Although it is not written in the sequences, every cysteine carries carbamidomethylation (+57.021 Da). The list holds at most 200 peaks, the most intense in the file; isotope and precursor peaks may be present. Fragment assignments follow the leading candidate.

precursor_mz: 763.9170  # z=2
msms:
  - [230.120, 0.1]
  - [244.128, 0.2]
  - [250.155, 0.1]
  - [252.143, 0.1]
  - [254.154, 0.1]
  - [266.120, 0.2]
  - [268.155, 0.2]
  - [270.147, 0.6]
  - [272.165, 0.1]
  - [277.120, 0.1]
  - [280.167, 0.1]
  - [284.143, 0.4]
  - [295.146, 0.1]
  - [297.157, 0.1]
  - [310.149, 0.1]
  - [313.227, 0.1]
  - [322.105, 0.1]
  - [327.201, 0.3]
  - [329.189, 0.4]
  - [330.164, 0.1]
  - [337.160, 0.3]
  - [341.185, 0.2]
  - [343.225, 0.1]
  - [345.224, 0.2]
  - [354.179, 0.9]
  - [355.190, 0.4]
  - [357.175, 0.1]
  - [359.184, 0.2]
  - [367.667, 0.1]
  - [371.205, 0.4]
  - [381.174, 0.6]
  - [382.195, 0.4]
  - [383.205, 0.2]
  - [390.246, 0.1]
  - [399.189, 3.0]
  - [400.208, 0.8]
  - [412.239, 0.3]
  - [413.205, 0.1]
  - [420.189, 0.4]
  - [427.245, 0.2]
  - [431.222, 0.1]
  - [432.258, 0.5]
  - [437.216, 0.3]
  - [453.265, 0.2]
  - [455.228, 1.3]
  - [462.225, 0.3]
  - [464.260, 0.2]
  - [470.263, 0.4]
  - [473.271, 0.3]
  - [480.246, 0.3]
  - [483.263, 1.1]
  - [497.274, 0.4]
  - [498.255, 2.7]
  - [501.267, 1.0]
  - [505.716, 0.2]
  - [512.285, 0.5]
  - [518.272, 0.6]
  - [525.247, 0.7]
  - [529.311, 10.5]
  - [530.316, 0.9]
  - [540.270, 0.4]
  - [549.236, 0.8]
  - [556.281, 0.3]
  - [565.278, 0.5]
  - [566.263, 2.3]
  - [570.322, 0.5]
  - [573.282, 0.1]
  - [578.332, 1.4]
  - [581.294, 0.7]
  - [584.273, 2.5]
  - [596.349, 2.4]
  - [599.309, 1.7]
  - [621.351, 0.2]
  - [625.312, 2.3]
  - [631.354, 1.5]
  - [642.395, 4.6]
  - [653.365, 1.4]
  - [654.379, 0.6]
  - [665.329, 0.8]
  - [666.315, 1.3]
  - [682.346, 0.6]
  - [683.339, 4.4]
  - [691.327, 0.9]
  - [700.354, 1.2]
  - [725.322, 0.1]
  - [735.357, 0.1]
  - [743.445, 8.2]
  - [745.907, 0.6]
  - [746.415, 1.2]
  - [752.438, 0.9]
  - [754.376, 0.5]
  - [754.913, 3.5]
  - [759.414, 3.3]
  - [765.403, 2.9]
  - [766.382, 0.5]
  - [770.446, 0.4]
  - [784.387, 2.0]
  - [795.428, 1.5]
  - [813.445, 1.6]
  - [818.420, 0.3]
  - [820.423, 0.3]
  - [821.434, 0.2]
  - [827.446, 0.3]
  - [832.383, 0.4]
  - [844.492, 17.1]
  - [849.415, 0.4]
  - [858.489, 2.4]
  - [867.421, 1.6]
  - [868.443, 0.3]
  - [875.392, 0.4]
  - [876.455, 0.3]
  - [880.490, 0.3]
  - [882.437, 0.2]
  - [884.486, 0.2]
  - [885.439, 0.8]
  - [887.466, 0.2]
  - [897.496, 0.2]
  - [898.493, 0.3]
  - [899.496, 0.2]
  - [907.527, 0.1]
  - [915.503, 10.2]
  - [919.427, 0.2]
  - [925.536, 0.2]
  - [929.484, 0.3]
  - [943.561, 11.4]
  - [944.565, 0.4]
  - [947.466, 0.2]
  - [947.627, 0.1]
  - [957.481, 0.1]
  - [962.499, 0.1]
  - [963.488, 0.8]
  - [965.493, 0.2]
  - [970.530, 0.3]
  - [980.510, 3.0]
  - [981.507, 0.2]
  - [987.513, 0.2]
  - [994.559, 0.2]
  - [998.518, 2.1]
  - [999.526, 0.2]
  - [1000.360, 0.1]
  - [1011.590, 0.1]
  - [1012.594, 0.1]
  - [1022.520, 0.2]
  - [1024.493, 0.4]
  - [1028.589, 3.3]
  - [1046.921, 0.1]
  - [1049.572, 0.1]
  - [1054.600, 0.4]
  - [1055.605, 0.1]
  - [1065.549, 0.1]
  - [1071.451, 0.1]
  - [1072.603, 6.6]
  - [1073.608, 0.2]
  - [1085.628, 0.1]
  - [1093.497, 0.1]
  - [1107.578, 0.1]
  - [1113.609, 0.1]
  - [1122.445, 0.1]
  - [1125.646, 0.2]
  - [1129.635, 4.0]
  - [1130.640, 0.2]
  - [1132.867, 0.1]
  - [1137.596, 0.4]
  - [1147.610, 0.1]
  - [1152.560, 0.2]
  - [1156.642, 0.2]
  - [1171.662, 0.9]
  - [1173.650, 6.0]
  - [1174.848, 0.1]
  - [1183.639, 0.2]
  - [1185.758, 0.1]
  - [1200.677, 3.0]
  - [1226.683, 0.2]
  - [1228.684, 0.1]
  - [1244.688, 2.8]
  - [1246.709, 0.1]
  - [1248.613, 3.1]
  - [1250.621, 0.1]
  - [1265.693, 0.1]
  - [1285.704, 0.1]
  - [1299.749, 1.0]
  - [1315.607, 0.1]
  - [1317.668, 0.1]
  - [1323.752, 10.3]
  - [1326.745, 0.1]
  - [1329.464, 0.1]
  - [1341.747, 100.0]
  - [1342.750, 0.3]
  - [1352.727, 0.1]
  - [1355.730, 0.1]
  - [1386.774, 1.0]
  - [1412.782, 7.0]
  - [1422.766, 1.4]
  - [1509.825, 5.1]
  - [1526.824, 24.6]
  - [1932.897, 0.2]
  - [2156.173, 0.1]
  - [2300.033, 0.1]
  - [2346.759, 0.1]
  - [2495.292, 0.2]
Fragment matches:
mz,ion
270.147,internal PAT
341.185,internal APAT
345.224,y3
354.179,b4
399.189,internal PATE
432.258,y4
437.216,b5-H2O
455.228,b5
498.255,internal PATEV
512.285,y5-NH3
529.311,y5
530.316,y5 iso1
566.263,b6-H2O
584.273,b6
599.309,internal PATEVT
642.395,y6
665.329,b7-H2O
666.315,b7-NH3
683.339,b7
743.445,y7
754.913,precursor-H2O²⁺
766.382,b8-H2O
784.387,b8
844.492,y8
867.421,b9-H2O
885.439,b9
943.561,y9
944.565,y9 iso1
970.530,a10
980.510,b10-H2O
981.507,b10-H2O iso1
998.518,b10
999.526,b10 iso1
1054.600,y10-H2O
1055.605,y10-H2O iso1
1072.603,y10
1073.608,y10 iso1
1173.650,y11
1226.683,y12-H2O
1244.688,y12
1341.747,y13
1342.750,y13 iso1
1412.782,y14
1526.824,precursor
Proposed sequence: NAPATEVTTLPSGLR
Confidence in the match: 99%
Modifications: none; Calculated monoisotopic mass: 1525.8100 Da; Mass error: +6.2 ppm; Cleavages seen: 12 of 14; Peptide ends: one end was not made by the enzyme; Residues the ladder does not order: G13-R15

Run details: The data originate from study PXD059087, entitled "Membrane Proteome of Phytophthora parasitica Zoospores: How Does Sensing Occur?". Sample: Phytophthora nicotianae. The sample: material: zoospore flagella membrane fraction; time: zoospore stage; medium: V8 liquid medium, then 2% water agar for 7 days, zoospores released in water; extract: membrane-enriched (Mem-PER), SDS-PAGE gel band in-gel tryptic digest. The digesting enzyme was trypsin. Instrument: timsTOF Pro.